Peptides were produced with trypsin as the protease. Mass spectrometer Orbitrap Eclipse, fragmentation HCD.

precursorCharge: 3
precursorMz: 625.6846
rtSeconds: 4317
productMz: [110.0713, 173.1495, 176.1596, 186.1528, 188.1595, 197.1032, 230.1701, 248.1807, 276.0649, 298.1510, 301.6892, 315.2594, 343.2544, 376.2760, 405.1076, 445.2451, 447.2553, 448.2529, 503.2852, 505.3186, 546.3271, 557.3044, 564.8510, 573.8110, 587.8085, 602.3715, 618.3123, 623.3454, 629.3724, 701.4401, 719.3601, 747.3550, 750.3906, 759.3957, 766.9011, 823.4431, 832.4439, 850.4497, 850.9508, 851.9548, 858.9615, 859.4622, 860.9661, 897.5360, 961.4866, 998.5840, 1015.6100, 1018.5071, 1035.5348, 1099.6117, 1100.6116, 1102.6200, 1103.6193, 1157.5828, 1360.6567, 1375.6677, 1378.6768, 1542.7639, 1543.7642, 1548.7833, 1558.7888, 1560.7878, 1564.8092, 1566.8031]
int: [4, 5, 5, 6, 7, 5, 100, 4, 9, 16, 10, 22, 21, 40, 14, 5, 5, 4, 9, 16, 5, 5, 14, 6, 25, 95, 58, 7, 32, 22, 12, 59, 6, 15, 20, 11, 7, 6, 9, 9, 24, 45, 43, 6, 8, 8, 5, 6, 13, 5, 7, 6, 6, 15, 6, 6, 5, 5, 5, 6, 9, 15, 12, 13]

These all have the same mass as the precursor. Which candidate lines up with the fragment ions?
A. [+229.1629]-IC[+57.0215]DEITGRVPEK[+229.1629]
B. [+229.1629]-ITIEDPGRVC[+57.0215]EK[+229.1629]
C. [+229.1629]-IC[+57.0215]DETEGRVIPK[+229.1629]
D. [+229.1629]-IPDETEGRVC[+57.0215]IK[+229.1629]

A: [+229.1629]-IC[+57.0215]DEITGRVPEK[+229.1629].

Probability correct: 99%
Fragment matches: {"376.2760": "y1", "505.3186": "y2", "602.3715": "y3", "301.6892": "y3^2", "701.4401": "y4", "1015.6100": "y7", "564.8510": "y8^2", "629.3724": "y9^2", "766.9011": "y11^2", "343.2544": "b1", "503.2852": "b2", "618.3123": "b3", "747.3550": "b4", "961.4866": "b6", "1018.5071": "b7", "587.8085": "b8^2", "750.3906": "b11^2", "897.5360": "y6-17", "998.5840": "y7-17", "1157.5828": "b8-17", "315.2594": "a1", "719.3601": "a4", "276.0649": "int(C[+57.0215]D)", "405.1076": "int(C[+57.0215]DE)", "230.1701": "tag ion"}